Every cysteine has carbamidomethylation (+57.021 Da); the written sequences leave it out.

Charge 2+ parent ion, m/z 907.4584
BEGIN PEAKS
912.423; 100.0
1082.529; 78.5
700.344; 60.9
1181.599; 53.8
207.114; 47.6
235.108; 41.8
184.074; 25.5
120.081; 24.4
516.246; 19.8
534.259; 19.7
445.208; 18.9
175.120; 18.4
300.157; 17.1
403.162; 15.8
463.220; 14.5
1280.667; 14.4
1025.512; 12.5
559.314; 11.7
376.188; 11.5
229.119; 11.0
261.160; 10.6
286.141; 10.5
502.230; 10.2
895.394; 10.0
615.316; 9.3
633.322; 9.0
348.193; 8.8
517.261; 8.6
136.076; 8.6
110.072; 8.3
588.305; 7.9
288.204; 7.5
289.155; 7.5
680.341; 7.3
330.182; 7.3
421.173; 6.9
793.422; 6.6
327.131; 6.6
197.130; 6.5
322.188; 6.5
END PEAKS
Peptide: SFLDAVVGIPDNTYFR, probability 99%
Modified residues: none
Elemental formula: C84H124N20O25
Precursor error: -1.3 ppm
Share of listed intensity explained: 83%
Bond coverage: 11 of 15
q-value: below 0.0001
Protein match: Pro-apoptotic serine protease nma111 (nma111, Q7S9D2)
Measured neutral mass: 1812.902 Da
Residues whose order the peaks leave open: S1-F2, P10-D11, N12-Y14
Peaks accounted for:
120.081 imm(F)
136.076 imm(Y)
175.120 y1
207.114 a2
229.119 int LD
235.108 b2
261.160 int FL
286.141 int DAV
300.157 int LDA
322.188 y2
327.131 int PDN
330.182 b3-H2O
348.193 b3
376.188 int FLD
445.208 b4-H2O
463.220 b4
516.246 b5-H2O
534.259 b5
615.316 b6-H2O
633.322 b6
700.344 y5
895.394 y7-NH3
912.423 y7
1025.512 y8
1082.529 y9
1181.599 y10
1280.667 y11

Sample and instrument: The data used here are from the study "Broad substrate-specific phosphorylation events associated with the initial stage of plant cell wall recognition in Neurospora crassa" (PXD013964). Sample source (organism): Neurospora crassa. The sample: strain: FGSC 2489; genotype: wild type; medium: Vogel's salts, pre-grown on 2% sucrose; treatment: D-xylose; dose: 2 mM; time: 2 minute. Enzyme used for proteolysis: trypsin. Data were collected on Q Exactive.